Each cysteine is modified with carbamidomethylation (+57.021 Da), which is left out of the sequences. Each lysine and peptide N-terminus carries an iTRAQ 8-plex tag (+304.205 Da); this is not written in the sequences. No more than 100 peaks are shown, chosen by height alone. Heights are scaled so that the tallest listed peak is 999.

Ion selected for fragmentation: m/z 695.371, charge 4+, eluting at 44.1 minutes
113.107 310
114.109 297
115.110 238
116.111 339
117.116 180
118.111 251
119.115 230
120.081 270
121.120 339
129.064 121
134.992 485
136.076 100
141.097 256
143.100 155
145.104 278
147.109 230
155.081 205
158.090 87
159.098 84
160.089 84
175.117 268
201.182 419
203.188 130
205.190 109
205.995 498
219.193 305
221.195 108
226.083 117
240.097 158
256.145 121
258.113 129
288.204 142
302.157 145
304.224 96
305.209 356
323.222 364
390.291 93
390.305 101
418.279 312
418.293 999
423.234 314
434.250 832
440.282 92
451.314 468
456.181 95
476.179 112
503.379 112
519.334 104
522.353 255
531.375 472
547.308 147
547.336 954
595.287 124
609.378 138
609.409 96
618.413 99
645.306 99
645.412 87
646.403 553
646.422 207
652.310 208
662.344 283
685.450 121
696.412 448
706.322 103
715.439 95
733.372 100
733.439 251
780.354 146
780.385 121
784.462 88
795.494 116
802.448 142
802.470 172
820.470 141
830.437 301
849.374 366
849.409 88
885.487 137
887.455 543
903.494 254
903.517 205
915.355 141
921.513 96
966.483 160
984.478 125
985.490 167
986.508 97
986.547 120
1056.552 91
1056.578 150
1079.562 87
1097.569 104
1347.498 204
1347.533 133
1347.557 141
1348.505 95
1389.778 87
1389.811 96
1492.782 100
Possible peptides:
1. ELVSSTVSGAQEMVSSSVSSAK: secure, 99%
Modified residues: only the fixed ones; Chemical formula: C102[13C]14H200N30[15N]2O43S; Monoisotopic mass: 2777.4578 Da; Share of listed intensity explained: 34%; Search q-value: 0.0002; Taxon: Mus musculus; Measured neutral mass: 2777.455 Da; Stretches of unproven order: V7-E12, M13-V14, V18-S19
Labelled peaks:
* 547.336 = b2
* 434.250 = b1
* 646.403 = b3
* 451.314 = y1
* 305.209 = tag ion
* 116.111 = reporter
* 121.120 = reporter
* 113.107 = reporter
* 114.109 = reporter
* 522.353 = y2
* 118.111 = reporter
* 733.439 = b4
* 115.110 = reporter
* 119.115 = reporter
* 903.517 = b6-H2O
* 117.116 = reporter
* 802.470 = b5-H2O
* 1056.578 = y8
* 820.470 = b5
* 609.378 = y3
* 795.494 = y5
* 519.334 = a2
* 1492.782 = b12
* 618.413 = a3
* 921.513 = b6
* 715.439 = b4-H2O

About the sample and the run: The specimen is from Mus musculus. The sample: material: cultured fibroblast cells; time: 24 h treatment; medium: DMEM with 10% fetal bovine serum; mixed in run: normal NIH-3T3 and Ras-transformed NIH-3T3 cells treated with vehicle (DMSO), geldanamycin, PU-H71 or pochoxime A. The protease here was trypsin. The instrument in this experiment was TripleTOF 5600.